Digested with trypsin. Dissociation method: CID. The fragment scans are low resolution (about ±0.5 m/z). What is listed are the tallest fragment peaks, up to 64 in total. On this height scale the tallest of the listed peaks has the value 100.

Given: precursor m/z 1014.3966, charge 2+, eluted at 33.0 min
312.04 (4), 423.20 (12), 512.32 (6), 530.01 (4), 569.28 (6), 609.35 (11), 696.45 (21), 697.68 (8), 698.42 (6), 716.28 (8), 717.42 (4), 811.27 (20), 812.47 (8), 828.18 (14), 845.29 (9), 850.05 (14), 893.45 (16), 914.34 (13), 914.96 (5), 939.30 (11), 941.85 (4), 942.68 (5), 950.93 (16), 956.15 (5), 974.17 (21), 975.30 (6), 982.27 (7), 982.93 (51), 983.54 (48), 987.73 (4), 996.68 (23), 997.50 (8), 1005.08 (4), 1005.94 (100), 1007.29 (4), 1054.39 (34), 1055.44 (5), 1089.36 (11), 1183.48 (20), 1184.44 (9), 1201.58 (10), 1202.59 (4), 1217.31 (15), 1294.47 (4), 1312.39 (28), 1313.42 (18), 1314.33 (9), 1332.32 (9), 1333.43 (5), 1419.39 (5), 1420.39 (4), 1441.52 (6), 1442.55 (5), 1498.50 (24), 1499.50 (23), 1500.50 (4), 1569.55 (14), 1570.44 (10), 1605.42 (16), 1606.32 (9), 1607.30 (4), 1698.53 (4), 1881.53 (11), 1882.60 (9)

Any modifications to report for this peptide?
No.

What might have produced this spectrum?
* EAEEAGEEEDQDSGEFEK (firm)

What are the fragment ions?
1054.39 -> y9 | 1312.39 -> y11 | 1498.50 -> y13 | 1499.50 -> y13 isotope | 974.17 -> b9 | 696.45 -> y6 | 1183.48 -> y10 | 811.27 -> y7 | 1313.42 -> y11 isotope | 1605.42 -> b15 | 1217.31 -> b11 | 1569.55 -> y14 | 850.05 -> y15^2 | 914.34 -> y16^2 | 423.20 -> y3 | 609.35 -> y5 | 939.30 -> y8 | 1881.53 -> b17 | 1089.36 -> b10 | 1570.44 -> y14 isotope | 1184.44 -> y10 isotope | 1882.60 -> b17 isotope | 1332.32 -> b12 | 1606.32 -> b15 isotope | 845.29 -> b8 | 716.28 -> b7 | 1441.52 -> y12 | 512.32 -> b5-H2O | 975.30 -> b9 isotope | 569.28 -> b6-H2O | 698.42 -> b7-H2O | 1055.44 -> y9 isotope | 956.15 -> b9-H2O | 1442.55 -> y12 isotope | 1333.43 -> b12 isotope | 1419.39 -> b13 | 717.42 -> b7 isotope | 530.01 -> b5 | 1294.47 -> y11-H2O | 1420.39 -> b13 isotope | 312.04 -> b3-H2O | 1698.53 -> y15

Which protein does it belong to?
DUF4367 domain-containing protein (SAMN02745229_03984, A0A1M6FWX0, Butyrivibrio fibrisolvens), residues 57 to 74.

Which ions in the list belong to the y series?
y3, y5, y6, y7, y8, y9, y10, y11, y12, y13, y14, y15 and y16.